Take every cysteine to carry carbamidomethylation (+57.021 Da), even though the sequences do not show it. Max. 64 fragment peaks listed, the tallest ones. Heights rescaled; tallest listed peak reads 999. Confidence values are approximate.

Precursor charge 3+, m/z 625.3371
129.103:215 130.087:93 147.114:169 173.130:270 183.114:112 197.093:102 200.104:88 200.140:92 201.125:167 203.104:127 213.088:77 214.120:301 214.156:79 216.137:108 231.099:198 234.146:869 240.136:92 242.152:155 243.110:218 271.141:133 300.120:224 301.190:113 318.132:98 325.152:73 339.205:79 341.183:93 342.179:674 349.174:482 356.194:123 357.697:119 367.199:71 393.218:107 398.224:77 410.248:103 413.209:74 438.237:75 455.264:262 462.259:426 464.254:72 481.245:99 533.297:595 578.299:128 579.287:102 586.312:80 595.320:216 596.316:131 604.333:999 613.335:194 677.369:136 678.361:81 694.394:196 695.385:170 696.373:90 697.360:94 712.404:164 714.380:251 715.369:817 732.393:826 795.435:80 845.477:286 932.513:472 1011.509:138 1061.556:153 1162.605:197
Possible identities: {"VNQIGTVTESIQAALDSK": "firm"}
Chemical formula: C79H136N22O30; Calculated mass: 1872.9793 Da; Precursor mass error: +5.4 ppm; Explained intensity: 85%; Residues the ladder does not order: V1-N2, G5-T6
Assignments:
129.103 215 y_1-H2O
130.087 93 y_1-NH3
147.114 169 y_1
173.130 270 int(TV-CO)
183.114 112 int(TV-H2O)
197.093 102 b_2-NH3
200.104 88 int(QA)
200.140 92 unassigned
201.125 167 int(TV)
203.104 127 int(TE-CO)
213.088 77 int(TE-H2O)
214.120 301 b_2
214.156 79 int(QI-CO)
216.137 108 y_2-H2O
231.099 198 int(TE)
234.146 869 y_2
240.136 92 unassigned
242.152 155 int(QI)
243.110 218 int(NQ)
271.141 133 int(QAA)
300.120 224 int(TES-H2O)
301.190 113 unassigned
318.132 98 int(TES)
325.152 73 b_3-NH3
339.205 79 unassigned
341.183 93 unassigned
342.179 674 b_3
349.174 482 y_3
356.194 123 int(NQI)
357.697 119 y_7-H2O++
367.199 71 unassigned
393.218 107 unassigned
398.224 77 unassigned
410.248 103 unassigned
413.209 74 unassigned
438.237 75 b_4-NH3
455.264 262 b_4
462.259 426 y_4
464.254 72 unassigned
481.245 99 unassigned
533.297 595 y_5
578.299 128 unassigned
579.287 102 unassigned
586.312 80 unassigned
595.320 216 b_6-H2O
596.316 131 unassigned
604.333 999 y_6
613.335 194 b_6
677.369 136 unassigned
678.361 81 unassigned
694.394 196 b_7-H2O
695.385 170 unassigned
696.373 90 unassigned
697.360 94 unassigned
712.404 164 b_7
714.380 251 y_7-H2O
715.369 817 y_7-NH3
732.393 826 y_7
795.435 80 b_8-H2O
845.477 286 y_8
932.513 472 y_9
1011.509 138 b_10-H2O
1061.556 153 y_10
1162.605 197 y_11

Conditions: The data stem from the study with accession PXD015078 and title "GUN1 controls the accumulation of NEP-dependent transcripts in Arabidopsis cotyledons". The sample was sourced from Arabidopsis thaliana. Conditions of this sample: strain: Col-0; genotype: wild type; material: seedlings (cotyledons); treatment: lincomycin; time: 6 days after sowing; extract: soluble protein fraction. The proteins underwent trypsin digestion. The data come from Q Exactive.